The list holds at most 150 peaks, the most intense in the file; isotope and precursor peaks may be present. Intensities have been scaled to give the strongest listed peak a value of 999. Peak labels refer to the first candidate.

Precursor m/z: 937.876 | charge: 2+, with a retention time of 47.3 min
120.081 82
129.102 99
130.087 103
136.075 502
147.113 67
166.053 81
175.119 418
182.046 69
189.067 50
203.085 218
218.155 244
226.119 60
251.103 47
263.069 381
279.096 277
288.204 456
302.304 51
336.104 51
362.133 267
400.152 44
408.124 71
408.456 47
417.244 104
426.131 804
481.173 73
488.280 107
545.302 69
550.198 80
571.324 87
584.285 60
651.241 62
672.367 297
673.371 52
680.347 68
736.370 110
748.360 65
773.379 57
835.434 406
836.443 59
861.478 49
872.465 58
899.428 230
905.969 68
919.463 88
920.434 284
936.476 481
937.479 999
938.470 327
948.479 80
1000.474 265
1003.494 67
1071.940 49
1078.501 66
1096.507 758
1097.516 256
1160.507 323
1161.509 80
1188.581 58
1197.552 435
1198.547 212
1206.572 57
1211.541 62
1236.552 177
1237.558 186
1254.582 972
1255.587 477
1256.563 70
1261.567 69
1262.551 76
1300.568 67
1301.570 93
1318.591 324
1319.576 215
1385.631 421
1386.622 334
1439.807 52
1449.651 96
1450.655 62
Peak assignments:
- Imm-Y, 136.075
- y1, 175.119
- a2, 251.103
- b2, 279.096
- y2, 288.204
- internal-M(ox)MG, 336.104
- b3-CH4SO, 362.133
- b3-H2O, 408.124
- y3, 417.244
- b3, 426.131
- y4, 488.280
- b5-CH4SO, 550.198
- y5-CH4SO, 571.324
- b6-CH4SO, 651.241
- y6-CH4SO, 672.367
- y6-CH4SO 13C, 673.371
- y6, 736.370
- y7-CH4SO, 835.434
- y7-CH4SO 13C, 836.443
- y7, 899.428
- y8-CH4SO, 936.476
- y8, 1000.474
- y9-CH4SO, 1096.507
- y9-CH4SO 13C, 1097.516
- y9, 1160.507
- y9 13C, 1161.509
- y10-CH4SO, 1197.552
- y10-CH4SO 13C, 1198.547
- y11-CH4SO, 1254.582
- y11-CH4SO 13C, 1255.587
- y10, 1261.567
- y11-H2O, 1300.568
- y11-NH3, 1301.570
- y11, 1318.591
Match: YDM(ox)MGTC(cam)TYTM(ox)AELR [98%]
Chemical formula: C76H119N19O28S4 | Theoretical neutral mass: 1873.7355 Da | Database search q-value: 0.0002 | Residues whose order the peaks leave open: Y1-D2, T10-M11

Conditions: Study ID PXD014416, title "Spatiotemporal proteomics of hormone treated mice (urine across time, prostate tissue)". The biological source of the sample is Mus musculus. Sample details: material: prostate; treatment: untreated; time: 8 weeks. The proteins were cleaved with trypsin. MS/MS on Q Exactive, fragmentation by HCD.